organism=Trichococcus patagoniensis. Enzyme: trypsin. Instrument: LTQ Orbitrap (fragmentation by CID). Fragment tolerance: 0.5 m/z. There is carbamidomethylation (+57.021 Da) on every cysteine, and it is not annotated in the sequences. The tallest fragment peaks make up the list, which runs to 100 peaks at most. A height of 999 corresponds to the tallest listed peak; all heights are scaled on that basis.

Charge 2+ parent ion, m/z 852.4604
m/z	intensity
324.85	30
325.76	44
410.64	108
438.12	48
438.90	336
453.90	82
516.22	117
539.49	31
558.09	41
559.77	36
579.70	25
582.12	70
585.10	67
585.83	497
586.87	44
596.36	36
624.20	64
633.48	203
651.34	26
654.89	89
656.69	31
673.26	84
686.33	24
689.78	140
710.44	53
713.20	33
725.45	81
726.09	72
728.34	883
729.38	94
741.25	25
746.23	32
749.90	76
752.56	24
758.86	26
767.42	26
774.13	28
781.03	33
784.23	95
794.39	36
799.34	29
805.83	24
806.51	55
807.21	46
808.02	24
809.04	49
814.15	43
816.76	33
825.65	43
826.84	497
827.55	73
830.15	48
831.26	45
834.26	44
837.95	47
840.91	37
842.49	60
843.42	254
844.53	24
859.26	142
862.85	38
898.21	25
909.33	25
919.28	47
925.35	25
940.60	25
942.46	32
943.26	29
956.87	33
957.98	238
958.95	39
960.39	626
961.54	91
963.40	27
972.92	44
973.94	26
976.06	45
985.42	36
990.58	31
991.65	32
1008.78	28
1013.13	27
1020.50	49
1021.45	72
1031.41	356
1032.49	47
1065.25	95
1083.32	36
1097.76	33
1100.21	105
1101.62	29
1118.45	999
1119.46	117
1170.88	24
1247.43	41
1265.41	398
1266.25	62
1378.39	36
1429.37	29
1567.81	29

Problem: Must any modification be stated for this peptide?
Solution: Yes, record cyclisation to pyroglutamate on the N-terminus.

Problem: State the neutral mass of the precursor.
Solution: With 1.00728 as the proton mass, (m/z − 1.00728) × 2 = 1702.906 Da.

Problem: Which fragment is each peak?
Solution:
mz,ion
516.22,y4
728.34,y6 +PD
859.26,y7 +M
960.39,y8 +T
1031.41,y9 +A
1118.45,y10 +S
1265.41,y11 +F
633.48,y11++
689.78,y12++ +L
673.26,b6
942.46,y8-H2O
1247.43,y11-H2O
843.42,p-H2O++
729.38,y6 13C
961.54,y8 13C
1032.49,y9 13C
1119.46,y10 13C
1266.25,y11 13C

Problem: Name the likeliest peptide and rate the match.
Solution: {"[Gln->pyro-Glu]-QTLLFSATMPDQIKK": "confident"}

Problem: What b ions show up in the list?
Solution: b6.

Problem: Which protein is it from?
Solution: DEAD-box ATP-dependent RNA helicase CshA (cshA, A0A2T5IF61), residues 176 to 190.

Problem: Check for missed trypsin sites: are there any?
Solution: 1 altogether: after K14.

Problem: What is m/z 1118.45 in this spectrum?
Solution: mz=1118.45; ion=y10; description=the last 10 residues (SATMPDQIKK), charge 1+